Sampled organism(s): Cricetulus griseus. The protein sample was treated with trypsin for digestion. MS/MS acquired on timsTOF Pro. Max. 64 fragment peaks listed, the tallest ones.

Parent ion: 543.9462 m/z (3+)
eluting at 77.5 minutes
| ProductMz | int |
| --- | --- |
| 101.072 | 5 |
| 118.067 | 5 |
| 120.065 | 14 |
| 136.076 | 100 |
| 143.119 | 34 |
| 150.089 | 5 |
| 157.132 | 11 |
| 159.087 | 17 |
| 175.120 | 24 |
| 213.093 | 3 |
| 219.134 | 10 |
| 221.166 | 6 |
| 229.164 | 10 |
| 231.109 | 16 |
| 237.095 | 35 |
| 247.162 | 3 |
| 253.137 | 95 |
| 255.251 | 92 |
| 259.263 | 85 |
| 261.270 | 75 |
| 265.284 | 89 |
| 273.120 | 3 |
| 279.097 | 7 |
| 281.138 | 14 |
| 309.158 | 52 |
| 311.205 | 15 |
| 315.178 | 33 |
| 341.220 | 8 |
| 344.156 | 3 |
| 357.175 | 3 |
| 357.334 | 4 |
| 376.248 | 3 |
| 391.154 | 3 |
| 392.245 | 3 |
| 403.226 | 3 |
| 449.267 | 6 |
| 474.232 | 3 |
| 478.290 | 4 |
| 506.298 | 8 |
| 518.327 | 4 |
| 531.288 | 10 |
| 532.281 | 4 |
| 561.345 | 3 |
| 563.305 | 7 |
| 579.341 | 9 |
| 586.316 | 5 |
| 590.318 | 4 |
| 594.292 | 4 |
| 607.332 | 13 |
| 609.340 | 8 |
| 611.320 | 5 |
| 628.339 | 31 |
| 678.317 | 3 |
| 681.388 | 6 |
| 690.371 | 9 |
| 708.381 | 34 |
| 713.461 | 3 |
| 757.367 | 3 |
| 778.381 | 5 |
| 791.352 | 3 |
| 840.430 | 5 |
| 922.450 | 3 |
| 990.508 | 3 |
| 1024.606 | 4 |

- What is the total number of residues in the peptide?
  Length: 13 residues.

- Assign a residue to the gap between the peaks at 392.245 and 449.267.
  It works out to 57.022, which fits glycine (G) (residue mass 57.021).

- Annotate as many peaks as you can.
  [(175.120, "y1"), (531.288, "y5"), (628.339, "y6"), (922.450, "y8"), (392.245, "b1"), (449.267, "b2"), (506.298, "b3"), (607.332, "b4"), (708.381, "b5"), (273.120, "y2-NH3"), (344.156, "y3-NH3"), (611.320, "y6-NH3"), (690.371, "b5-H2O"), (478.290, "a3"), (579.341, "a4"), (357.175, "internal-GIAD"), (136.076, "imm. Y")]

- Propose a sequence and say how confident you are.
  [+304.2071]-SGGTTMYPGIADR
P(correct): 99%

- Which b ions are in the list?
  b1, b2, b3, b4 and b5.

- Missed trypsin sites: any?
  Missed cleavages: none.